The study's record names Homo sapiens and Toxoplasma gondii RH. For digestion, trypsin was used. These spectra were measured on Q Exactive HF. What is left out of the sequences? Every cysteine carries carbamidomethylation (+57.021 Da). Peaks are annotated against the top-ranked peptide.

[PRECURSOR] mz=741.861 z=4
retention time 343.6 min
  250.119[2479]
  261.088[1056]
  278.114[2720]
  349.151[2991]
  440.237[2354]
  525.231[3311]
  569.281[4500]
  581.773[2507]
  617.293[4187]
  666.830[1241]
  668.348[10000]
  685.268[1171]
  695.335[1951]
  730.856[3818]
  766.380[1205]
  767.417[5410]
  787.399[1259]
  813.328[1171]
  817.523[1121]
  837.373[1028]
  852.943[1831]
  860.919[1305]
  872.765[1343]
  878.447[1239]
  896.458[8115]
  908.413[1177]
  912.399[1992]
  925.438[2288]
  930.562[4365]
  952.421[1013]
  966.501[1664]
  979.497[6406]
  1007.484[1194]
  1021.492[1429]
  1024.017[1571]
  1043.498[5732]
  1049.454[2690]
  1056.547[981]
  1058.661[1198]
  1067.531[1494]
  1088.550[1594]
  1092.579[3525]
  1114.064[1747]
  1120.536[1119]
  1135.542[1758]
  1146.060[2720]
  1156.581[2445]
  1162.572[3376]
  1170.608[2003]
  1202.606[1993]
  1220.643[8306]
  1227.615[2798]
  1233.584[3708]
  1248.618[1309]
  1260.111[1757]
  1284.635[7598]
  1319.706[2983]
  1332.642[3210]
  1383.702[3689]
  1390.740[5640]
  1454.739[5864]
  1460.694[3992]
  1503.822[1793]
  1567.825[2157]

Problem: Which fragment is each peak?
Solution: y(4) at 440.24 | y(5) at 569.28 | y(6) at 668.35 | y(7) at 767.42 | y(8) at 896.46 | y(9) at 1043.50 | y(10) at 1156.58 | y(11) at 1227.62 | y(12) at 1284.64 | y(13) at 1383.70 | y(14) at 1454.74 | y(15) at 1567.83 | y(16) 2+ at 852.94 | y(19) 2+ at 966.50 | y(20) 2+ at 1024.02 | y(21) 2+ at 1088.55 | y(22) 2+ at 1146.06 | y(23) 2+ at 1202.61 | y(24) 2+ at 1260.11 | y(25) 3+ at 872.77 | b(2) at 278.11 | b(3) at 349.15 | y(8)-H2O at 878.45 | y(9)-CH4SO at 979.50 | y(10)-CH4SO at 1092.58 | y(12)-CH4SO at 1220.64 | y(13)-CH4SO at 1319.71 | y(14)-CH4SO at 1390.74 | y(15)-CH4SO at 1503.82 | y(21)-CH4SO 2+ at 1056.55 | y(22)-CH4SO 2+ at 1114.06 | y(23)-CH4SO 2+ at 1170.61 | b(2)-NH3 at 261.09 | a(2) at 250.12 | int PDLDED at 685.27

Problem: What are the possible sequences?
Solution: NYAPDLDEDGAVHLAVGALM[+15.9949]EVVEAGHR
How sure: 99%

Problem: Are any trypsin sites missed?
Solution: No site was missed.